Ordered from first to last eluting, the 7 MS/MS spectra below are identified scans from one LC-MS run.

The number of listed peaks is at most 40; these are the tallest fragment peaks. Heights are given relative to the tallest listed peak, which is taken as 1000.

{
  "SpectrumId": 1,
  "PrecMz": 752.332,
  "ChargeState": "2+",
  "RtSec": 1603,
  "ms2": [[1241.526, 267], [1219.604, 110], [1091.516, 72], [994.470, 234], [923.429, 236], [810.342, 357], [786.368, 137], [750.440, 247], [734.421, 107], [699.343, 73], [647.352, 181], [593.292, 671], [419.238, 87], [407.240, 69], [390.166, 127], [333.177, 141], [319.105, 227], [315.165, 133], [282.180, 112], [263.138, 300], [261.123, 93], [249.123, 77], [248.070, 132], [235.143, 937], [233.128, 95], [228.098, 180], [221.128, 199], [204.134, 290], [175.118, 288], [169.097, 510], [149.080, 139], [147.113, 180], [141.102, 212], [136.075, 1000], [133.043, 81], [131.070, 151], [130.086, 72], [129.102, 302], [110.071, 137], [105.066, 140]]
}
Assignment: YVSC(+57.02)ALGC(+57.02)PYEGK
Probability correct: 99%
Share of listed intensity explained: 65%
What each peak is: y1-H2O 129.10; y1-NH3 130.09; imm. C(cam) 133.04; imm. Y 136.08; y1 147.11; y2 204.13; internal PY-CO 233.13; a2 235.14; internal SC(+57.02) 248.07; internal PY 261.12; b2 263.14; y3-H2O 315.17; internal SC(+57.02)A 319.11; y3 333.18; internal PYE 390.17; y5 593.29; y7 810.34; y8 923.43; y9 994.47; y11 1241.53

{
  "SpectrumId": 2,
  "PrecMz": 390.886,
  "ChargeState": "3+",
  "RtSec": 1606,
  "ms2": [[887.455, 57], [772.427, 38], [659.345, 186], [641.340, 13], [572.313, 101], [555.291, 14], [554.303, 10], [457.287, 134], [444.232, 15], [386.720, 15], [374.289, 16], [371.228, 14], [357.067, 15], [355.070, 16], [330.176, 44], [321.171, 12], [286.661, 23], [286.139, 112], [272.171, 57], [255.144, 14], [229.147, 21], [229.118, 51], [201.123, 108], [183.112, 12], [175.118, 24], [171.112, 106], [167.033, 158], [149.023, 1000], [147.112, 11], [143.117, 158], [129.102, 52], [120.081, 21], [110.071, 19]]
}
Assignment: IGLDLSN(+0.98)GKPR
Probability correct: 99%
Share of listed intensity explained: 43%
What each peak is: a2 143.12; b2 171.11; y1 175.12; y4²⁺ 229.15; y2-NH3 255.14; y2 272.17; internal GLD 286.14; y5²⁺ 286.66; y6-H2O²⁺ 321.17; y6²⁺ 330.18; y7²⁺ 386.72; y8²⁺ 444.23; y4 457.29; y5-NH3 555.29; y5 572.31; y6-H2O 641.34; y6 659.35; y7 772.43; y8 887.46

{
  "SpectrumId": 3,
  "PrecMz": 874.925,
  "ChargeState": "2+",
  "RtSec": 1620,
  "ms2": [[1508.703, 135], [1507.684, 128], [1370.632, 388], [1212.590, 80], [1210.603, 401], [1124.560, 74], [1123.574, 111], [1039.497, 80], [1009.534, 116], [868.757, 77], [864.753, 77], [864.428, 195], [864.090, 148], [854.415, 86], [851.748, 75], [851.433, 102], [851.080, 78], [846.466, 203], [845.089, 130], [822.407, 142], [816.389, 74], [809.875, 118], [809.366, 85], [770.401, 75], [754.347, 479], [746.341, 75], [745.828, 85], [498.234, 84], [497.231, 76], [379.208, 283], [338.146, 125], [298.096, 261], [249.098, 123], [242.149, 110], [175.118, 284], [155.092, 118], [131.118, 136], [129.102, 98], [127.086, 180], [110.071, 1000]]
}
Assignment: IQHC(+57.02)SNYSTQELLR
Probability correct: 99%
Share of listed intensity explained: 59%
What each peak is: imm. H 110.07; y1 175.12; b2 242.15; internal HC(+57.02) 298.10; b3 379.21; y12²⁺ 754.35; y13-H2O²⁺ 809.37; y13-H2O²⁺ iso1 809.88; y7 846.47; y8 1009.53; y9 1123.57; y10 1210.60; y11 1370.63; y12 1507.68

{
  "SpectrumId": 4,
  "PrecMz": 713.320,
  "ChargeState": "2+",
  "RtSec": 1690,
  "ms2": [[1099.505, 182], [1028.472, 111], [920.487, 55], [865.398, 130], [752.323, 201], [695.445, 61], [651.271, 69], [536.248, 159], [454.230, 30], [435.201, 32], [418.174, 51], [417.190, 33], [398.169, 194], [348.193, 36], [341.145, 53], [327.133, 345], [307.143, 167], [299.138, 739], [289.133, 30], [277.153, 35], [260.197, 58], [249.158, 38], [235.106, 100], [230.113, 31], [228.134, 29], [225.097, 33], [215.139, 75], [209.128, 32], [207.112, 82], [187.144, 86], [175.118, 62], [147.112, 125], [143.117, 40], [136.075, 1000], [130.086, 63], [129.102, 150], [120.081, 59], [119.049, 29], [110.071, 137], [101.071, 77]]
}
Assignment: YYAYLTDTQC(+57.02)K
Probability correct: 99%
Share of listed intensity explained: 87%
What each peak is: imm. Q 101.07; y1-H2O 129.10; y1-NH3 130.09; imm. Y 136.08; y1 147.11; internal LT-CO 187.14; internal YA-CO 207.11; internal LT 215.14; internal TQ 230.11; internal YA 235.11; internal YL-CO 249.16; internal YL 277.15; y2-H2O 289.13; a2 299.14; y2 307.14; b2 327.13; internal AYL 348.19; b3 398.17; y3-H2O 417.19; y3-NH3 418.17; y3 435.20; y4 536.25; y5 651.27; y6 752.32; y7 865.40; y8 1028.47; y9 1099.51

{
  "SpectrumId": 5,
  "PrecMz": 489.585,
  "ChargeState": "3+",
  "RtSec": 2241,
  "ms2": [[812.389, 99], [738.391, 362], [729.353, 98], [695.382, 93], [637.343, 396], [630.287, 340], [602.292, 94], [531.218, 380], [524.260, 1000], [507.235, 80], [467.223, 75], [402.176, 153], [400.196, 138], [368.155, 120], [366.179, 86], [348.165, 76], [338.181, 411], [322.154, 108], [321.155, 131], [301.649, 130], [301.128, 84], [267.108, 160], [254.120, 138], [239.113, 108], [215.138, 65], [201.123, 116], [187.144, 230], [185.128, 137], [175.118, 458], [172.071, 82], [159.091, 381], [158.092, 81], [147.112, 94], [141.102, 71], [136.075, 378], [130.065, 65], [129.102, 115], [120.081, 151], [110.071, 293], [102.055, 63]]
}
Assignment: YTHEVVTLWYR
Probability correct: 99%
Share of listed intensity explained: 83%
What each peak is: imm. E 102.06; imm. H 110.07; imm. Y 136.08; y1-NH3 158.09; imm. W 159.09; y1 175.12; internal TL-CO 187.14; internal VT 201.12; internal TL 215.14; internal TH 239.11; y3-NH3²⁺ 254.12; internal HE 267.11; y2-NH3 321.16; y2 338.18; internal HEV-H2O 348.17; internal HEV 366.18; internal THE 368.16; b3 402.18; internal THEV 467.22; y3-NH3 507.24; y3 524.26; b4 531.22; a5 602.29; b5 630.29; y4 637.34; b6 729.35; y5 738.39; b7-H2O 812.39

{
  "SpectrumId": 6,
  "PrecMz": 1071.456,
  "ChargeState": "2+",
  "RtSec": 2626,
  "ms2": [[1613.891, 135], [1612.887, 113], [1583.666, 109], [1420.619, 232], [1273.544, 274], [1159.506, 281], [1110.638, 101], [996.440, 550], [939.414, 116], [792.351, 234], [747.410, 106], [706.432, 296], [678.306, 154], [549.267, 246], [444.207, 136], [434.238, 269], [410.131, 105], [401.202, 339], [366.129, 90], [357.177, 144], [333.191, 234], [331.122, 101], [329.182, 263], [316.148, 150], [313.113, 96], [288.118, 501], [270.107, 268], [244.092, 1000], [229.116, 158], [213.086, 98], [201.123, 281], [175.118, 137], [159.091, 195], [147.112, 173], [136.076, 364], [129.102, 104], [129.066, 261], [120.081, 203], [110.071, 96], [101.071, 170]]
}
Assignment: GADLSDYFNYGFNEDTWK
Probability correct: 99%
Share of listed intensity explained: 72%
What each peak is: a2 101.07; imm. F 120.08; b2 129.07; y1-H2O 129.10; imm. Y 136.08; y1 147.11; imm. W 159.09; internal LS 201.12; internal DL 229.12; b3 244.09; internal DLS 316.15; a4 329.18; y2 333.19; b4 357.18; internal SDY 366.13; y3 434.24; b5 444.21; y4 549.27; y5 678.31; y6 792.35; y7 939.41; y8 996.44; y9 1159.51; y10 1273.54; y11 1420.62; y12 1583.67

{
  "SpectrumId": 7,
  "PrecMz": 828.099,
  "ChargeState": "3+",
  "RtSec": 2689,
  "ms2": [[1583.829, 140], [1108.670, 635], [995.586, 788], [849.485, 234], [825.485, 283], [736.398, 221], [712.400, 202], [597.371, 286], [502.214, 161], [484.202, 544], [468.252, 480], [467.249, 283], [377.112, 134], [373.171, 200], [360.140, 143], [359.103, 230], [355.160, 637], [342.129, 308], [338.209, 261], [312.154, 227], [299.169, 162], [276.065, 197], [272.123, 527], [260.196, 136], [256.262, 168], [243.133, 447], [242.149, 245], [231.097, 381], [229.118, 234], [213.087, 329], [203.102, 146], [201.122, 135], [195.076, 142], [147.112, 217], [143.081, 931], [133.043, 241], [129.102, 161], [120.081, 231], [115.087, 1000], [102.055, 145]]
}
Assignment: (+43.01)-VETELQGVC(+57.02)DTVLGLLDSHLIK
Probability correct: 99%
Share of listed intensity explained: 82%
What each peak is: imm. E 102.06; a1 115.09; y1-H2O 129.10; imm. C(cam) 133.04; b1 143.08; y1 147.11; internal TV 201.12; internal ET-CO 203.10; internal ET-H2O 213.09; internal LD 229.12; internal ET 231.10; internal LQ 242.15; internal EL 243.13; y2 260.20; b2 272.12; internal C(+57.02)D 276.07; internal LQG 299.17; internal ETE-H2O 342.13; b3-H2O 355.16; internal C(+57.02)DT-H2O 359.10; internal ETE 360.14; b3 373.17; internal C(+57.02)DT 377.11; b4-H2O 484.20; b4 502.21; y5 597.37; y6 712.40; y7 825.49; y9 995.59; y10 1108.67; y14 1583.83

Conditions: The analysed material came from Homo sapiens. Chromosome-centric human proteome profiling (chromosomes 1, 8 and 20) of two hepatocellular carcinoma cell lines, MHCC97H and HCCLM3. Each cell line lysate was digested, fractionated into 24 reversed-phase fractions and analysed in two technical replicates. Conditions of this sample: run type: fraction series; strain: MHCC97H; material: cells; health: hepatocellular carcinoma; method: Q Exactive, data-dependent LC-MS/MS. The fragments were produced by HCD.